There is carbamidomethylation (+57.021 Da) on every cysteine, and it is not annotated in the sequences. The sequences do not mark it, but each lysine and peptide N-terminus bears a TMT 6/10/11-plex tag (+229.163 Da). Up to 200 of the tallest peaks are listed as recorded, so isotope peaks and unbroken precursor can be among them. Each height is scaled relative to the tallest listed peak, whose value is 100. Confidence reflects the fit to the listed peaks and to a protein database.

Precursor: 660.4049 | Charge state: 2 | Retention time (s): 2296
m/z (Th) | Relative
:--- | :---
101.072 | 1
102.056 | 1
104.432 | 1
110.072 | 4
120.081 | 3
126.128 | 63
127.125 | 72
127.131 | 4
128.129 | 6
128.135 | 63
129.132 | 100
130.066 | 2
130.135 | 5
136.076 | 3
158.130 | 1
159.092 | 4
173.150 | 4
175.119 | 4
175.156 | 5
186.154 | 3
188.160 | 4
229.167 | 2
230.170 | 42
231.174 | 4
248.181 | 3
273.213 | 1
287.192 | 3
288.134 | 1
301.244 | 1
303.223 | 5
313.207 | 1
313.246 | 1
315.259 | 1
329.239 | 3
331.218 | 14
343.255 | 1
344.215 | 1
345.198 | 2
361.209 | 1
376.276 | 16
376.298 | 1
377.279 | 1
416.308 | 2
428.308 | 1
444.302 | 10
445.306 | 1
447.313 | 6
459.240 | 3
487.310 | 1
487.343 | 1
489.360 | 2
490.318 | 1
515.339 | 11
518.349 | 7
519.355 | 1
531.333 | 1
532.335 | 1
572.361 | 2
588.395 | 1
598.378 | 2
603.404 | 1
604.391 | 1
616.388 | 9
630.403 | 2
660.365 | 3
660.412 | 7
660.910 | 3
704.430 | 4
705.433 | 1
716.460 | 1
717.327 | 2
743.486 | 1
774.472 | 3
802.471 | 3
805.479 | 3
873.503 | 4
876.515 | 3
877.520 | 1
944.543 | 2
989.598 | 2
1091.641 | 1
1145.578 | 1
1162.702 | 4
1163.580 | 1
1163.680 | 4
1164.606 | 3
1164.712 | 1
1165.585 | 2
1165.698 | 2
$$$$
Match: TLATWAAK
Match confidence: confident, 99%
Modified residues: only the fixed ones; Elemental formula: C56[13C]8H104N12[15N]2O15; Theoretical neutral mass: 1318.8015 Da; Share of listed intensity explained: 84%; Source protein: Importin subunit beta-1 (kpnb1, A0A0R4IMZ8); Species: Danio rerio; Measured neutral mass: 1318.795 Da; Residues the ladder does not order: none
Assignments:
  376.276 y1
  447.313 y2
  518.349 y3
  704.430 y4
  805.479 y5
  876.515 y6
  989.598 y7
  331.218 b1
  444.302 b2
  515.339 b3
  616.388 b4
  802.471 b5
  873.503 b6
  944.543 b7
  598.378 b4-H2O
  303.223 a1
  416.308 a2
  487.343 a3
  588.395 a4
  774.472 a5
  660.412 p^2
  288.134 int(TW)
  159.092 immonium W
  230.170 intact tag
  126.128 tag reporter
  127.125 tag reporter
  127.131 tag reporter
  128.129 tag reporter
  128.135 tag reporter
  129.132 tag reporter
  130.135 tag reporter
  231.174 intact tag isotope
  377.279 y1 isotope
  445.306 b2 isotope
  519.355 y3 isotope
  660.910 p^2 isotope
  705.433 y4 isotope
  877.520 y6 isotope

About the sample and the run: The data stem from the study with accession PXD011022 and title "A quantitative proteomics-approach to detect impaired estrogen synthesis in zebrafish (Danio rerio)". This sample is of Danio rerio origin. Recorded for this sample: material: testis; time: 21 days exposure. The proteins underwent trypsin digestion. The measurements were made on Q Exactive.